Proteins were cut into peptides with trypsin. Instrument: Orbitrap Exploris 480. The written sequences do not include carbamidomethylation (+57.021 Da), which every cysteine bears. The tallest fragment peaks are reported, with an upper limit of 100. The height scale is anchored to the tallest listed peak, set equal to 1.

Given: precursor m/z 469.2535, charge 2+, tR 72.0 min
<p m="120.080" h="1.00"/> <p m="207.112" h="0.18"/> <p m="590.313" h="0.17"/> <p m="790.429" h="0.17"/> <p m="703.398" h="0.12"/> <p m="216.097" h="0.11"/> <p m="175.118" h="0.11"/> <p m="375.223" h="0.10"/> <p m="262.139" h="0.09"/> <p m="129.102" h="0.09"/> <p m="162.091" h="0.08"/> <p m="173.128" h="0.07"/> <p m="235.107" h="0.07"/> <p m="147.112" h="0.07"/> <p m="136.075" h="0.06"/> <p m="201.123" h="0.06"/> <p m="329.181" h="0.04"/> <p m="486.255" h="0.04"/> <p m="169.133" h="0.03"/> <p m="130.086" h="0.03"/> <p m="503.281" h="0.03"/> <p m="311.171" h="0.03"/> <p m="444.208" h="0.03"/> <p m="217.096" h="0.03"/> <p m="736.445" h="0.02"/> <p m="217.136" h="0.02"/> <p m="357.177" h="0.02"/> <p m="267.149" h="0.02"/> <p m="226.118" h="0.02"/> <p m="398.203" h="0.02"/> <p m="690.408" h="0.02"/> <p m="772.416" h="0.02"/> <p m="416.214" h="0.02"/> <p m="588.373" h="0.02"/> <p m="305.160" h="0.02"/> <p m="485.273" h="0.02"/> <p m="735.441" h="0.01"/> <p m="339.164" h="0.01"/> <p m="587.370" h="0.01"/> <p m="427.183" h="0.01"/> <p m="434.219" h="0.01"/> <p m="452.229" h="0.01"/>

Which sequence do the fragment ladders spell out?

Precursor m/z 469.2535, charge 2+, neutral mass 936.492 Da.

y series | from C-terminus | start H2O + H+ (19.018):
y1 147.112: +128.094 = K
y2 262.139: +115.027 = D
y3 375.223: +113.084 = L/I
y4 503.281: +128.058 = Q
y5 590.313: +87.032 = S
y6 703.398: +113.085 = L/I
y7 790.429: +87.031 = S
Gap between the last y ion and the whole peptide (MH+): 147.07 = F

The peptide in the match is FSLSQLDK, at 936.492 Da by calculation. Telling L from I takes more than these masses.

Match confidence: very high, 99%
Ion assignments: 120.08 immonium F, 207.11 a2+, 590.31 y5+, 790.43 y7+, 703.40 y6+, 216.10 int(SQ), 375.22 y3+, 262.14 y2+, 129.10 y1-H2O+, 173.13 int(SL-CO), 235.11 b2+, 147.11 y1+, 201.12 int(SL), 329.18 int(LSQ), 486.26 y4-NH3+, 130.09 y1-NH3+, 503.28 y4+, 311.17 int(LSQ-H2O), 444.21 int(SQLD), 217.10 b2-H2O+, 357.18 int(QLD), 772.42 y7-H2O+, 416.21 int(SLSQ), 485.27 y4-H2O+